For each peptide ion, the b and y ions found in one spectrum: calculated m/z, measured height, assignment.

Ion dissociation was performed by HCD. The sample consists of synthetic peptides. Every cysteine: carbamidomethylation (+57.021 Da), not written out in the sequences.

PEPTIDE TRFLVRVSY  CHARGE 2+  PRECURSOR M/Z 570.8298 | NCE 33
883.5036   1000 <y7>
387.2427   970 <b6++>
269.1132   925 <y2>
182.0812   866 <y1>
258.1561   537 <b2>
480.2929   537 <b8++>
518.3085   343 <b4>
736.4352   343 <y6>
623.3511   328 <y5>
520.3060   269 <y8++>
617.3770   269 <b5>
524.2827   224 <y4>
436.7769   179 <b7++>
405.2245   75 <b3>
368.1816   60 <y3>
309.1921   45 <b5++>
442.2554   30 <y7++>

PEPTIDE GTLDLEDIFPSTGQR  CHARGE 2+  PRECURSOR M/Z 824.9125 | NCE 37
645.3315   1000 <y6>
792.3999   750 <y7>
1020.5109   470 <y9>
905.4839   430 <y8>
1149.5535   430 <y10>
387.1874   220 <b4>
1262.6376   140 <y11>
159.0764   130 <b2>
175.1190   130 <y1>
1377.6644   120 <y12>
360.1990   80 <y3>
548.2787   80 <y5>
272.1605   60 <b3>
461.2467   50 <y4>
500.2715   50 <b5>
629.3141   40 <b6>
744.3410   30 <b7>
303.1775   20 <y2>

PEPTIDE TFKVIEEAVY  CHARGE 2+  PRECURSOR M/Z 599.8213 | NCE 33
182.0812   1000 <y1>
918.4931   740 <b8>
847.4560   330 <b7>
281.1496   210 <y2>
476.2867   200 <b4>
589.3708   130 <b5>
424.2316   120 <b7++>
718.4134   120 <b6>
249.1234   100 <b2>
1017.5615   100 <b9>
377.2183   60 <b3>
509.2844   50 <b9++>
359.7103   30 <b6++>
352.1867   20 <y3>

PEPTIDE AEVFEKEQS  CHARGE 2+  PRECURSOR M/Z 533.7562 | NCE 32
201.0870   1000 <b2>
767.3570   500 <y6>
620.2886   290 <y5>
491.2460   220 <y4>
866.4254   220 <y7>
300.1554   150 <b3>
106.0499   60 <y1>
234.1084   40 <y2>
384.1821   40 <y6++>
833.4039   30 <b7>
363.1510   20 <y3>
433.7163   20 <y7++>
576.2664   20 <b5>

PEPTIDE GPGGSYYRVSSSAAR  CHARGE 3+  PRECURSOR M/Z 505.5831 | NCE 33
680.8339   1000 <y13++>
652.3231   170 <y12++>
623.8124   80 <y11++>
155.0815   70 <b2>
580.2964   70 <y10++>
175.1190   40 <y1>
578.2892   40 <y6>
677.3577   40 <y7>
498.7647   30 <y9++>
212.1030   20 <b3>
491.2572   10 <y5>

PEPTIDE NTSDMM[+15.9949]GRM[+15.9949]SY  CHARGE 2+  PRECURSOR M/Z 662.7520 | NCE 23
1109.4060   1000 <y9>
216.0979   825 <b2>
1022.3740   438 <y8>
629.2712   421 <y5>
555.2067   368 <y9++>
572.2150   351 <b10++>
605.7305   333 <y10++>
776.3066   333 <y6>
907.3470   263 <y7>
418.1569   175 <b4>
269.1132   140 <y2>
528.6990   123 <b9++>
696.2327   105 <b6>
1056.3907   105 <b9>
416.1486   88 <y3>
549.1973   88 <b5>
182.0812   70 <y1>
909.3553   70 <b8>
454.1772   53 <y7++>
303.1299   35 <b3>
511.6906   35 <y8++>
753.2542   35 <b7>

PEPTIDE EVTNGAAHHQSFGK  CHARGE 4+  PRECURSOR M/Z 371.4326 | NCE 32
204.1343   1000 <y2>
703.3522   930 <y6>
420.7092   740 <y7++>
456.2278   540 <y8++>
438.2347   520 <y4>
520.2570   480 <y10++>
351.2027   400 <y3>
147.1128   380 <y1>
566.2933   370 <y5>
352.1797   340 <y6++>
491.7463   200 <y9++>
577.2785   180 <y11++>
840.4111   160 <y7>
911.4482   80 <y8>
229.1183   70 <b2>
347.1738   50 <y10+++>
501.2303   50 <b5>
304.4876   40 <y8+++>
280.8086   20 <y7+++>
627.8024   20 <y12++>

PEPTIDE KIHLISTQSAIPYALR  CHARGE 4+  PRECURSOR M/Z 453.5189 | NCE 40
619.3562   1000 <y5>
175.1190   550 <y1>
310.1818   470 <y5++>
522.3035   460 <y4>
359.2401   410 <y3>
379.2452   200 <b3>
605.4133   110 <b5>
397.2502   100 <b7++>
492.3293   100 <b4>
288.2030   80 <y2>
461.2794   70 <b8++>
346.7263   50 <b6++>
504.7955   50 <b9++>
303.2103   40 <b5++>
692.4454   40 <b6>
793.4930   40 <b7>
242.1863   30 <b2>
732.4403   30 <y6>
921.5516   20 <b8>
1079.6207   10 <b10>